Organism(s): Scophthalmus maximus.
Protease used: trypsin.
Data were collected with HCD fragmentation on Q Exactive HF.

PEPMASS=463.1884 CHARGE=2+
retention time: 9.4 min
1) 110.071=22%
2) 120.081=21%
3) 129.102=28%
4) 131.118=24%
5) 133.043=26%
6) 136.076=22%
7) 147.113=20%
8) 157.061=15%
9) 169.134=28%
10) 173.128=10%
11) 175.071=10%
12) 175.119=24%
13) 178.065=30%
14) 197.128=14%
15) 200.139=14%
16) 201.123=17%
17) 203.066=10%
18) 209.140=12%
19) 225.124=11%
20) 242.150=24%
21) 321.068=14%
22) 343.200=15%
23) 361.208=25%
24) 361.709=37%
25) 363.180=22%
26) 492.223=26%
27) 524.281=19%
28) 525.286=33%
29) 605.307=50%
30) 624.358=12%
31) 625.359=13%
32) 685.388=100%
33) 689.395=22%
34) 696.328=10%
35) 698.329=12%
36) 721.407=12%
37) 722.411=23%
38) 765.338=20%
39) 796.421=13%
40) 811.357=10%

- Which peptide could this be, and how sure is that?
  C[+57.0215]C[+57.0215]LEGMR, probability 0.99

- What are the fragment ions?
  m/z 175.119: y(1)+
m/z 363.180: y(3)+
m/z 492.223: y(4)+
m/z 605.307: y(5)+
m/z 765.338: y(6)+
m/z 321.068: b(2)+
m/z 133.043: a(1)+